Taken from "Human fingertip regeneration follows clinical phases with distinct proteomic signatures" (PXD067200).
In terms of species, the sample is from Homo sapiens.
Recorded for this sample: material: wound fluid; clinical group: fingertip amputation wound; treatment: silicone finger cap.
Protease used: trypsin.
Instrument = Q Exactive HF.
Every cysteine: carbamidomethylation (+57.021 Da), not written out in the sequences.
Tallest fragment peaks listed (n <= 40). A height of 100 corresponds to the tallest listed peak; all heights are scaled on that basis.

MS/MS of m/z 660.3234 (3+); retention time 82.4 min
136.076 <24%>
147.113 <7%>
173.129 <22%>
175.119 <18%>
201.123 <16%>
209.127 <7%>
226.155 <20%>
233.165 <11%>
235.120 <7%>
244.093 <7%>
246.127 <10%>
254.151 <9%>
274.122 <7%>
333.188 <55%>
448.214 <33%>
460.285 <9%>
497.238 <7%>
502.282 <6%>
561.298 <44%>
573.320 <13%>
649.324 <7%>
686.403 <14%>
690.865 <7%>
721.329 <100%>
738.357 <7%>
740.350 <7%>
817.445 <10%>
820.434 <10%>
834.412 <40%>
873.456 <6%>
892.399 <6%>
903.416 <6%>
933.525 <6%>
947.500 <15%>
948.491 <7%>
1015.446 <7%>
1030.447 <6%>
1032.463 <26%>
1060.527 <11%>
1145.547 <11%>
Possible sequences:
#1 [Delta:H(2)C(2)]-NLNEKDYELLCLDGTR (confidence 0.85)
#2 another sequence or form (confidence 0.15)
PTMs: an acetaldehyde adduct on the N-terminus; Explained intensity: 69%; Taxon: Homo sapiens; Measured neutral mass: 1977.948 Da
Labelled peaks: 721.329 = y(6); 333.188 = y(3); 561.298 = y(5); 834.412 = y(7); 448.214 = y(4); 1032.463 = b(8); 136.076 = Imm-Y; 226.155 = a(2); 175.119 = y(1); 947.500 = y(8); 1145.547 = b(9); 246.127 = internal LC-CO; 254.151 = b(2); 740.350 = b(6); 497.238 = b(4); 244.093 = internal NE; 274.122 = internal LC; 903.416 = b(7)